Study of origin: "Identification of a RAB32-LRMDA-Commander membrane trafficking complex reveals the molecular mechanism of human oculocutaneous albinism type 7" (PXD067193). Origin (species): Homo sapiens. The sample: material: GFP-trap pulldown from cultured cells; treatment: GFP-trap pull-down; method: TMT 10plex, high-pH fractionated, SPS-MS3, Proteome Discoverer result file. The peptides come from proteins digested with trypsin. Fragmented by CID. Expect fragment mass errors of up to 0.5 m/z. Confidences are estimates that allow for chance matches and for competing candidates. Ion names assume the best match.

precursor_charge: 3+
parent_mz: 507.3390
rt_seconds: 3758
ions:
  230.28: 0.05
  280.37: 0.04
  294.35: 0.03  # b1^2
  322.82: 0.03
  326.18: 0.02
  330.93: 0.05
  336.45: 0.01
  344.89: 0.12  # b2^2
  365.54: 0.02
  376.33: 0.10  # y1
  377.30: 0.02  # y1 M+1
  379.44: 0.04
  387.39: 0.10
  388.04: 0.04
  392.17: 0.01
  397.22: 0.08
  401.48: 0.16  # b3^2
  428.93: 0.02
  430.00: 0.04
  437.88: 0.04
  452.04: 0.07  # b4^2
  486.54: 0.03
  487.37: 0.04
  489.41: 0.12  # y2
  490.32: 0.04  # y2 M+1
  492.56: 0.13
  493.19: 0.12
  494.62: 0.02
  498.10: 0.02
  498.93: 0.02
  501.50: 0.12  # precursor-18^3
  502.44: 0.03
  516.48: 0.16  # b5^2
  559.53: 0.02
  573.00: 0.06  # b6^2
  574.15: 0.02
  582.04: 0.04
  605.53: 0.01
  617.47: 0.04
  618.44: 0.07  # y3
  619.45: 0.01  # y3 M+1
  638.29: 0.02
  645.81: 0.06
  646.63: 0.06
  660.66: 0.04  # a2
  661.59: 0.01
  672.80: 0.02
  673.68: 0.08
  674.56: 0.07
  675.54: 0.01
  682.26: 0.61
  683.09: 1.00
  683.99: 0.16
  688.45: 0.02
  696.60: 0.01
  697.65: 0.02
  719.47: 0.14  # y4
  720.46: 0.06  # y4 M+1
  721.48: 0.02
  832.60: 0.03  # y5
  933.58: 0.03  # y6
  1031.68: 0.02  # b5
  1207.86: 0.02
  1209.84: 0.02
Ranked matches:
  (tmt)-K(tmt)TLTELK(tmt) | 99%
PTMs: a TMT 6/10/11-plex tag on the N-terminus, a TMT 6/10/11-plex tag on K1 and a TMT 6/10/11-plex tag on K7
Calculated monoisotopic mass: 1518.9954 Da
Precursor mass error: -0.1 ppm
Bond coverage: 6 of 6
Order not shown by the fragments: none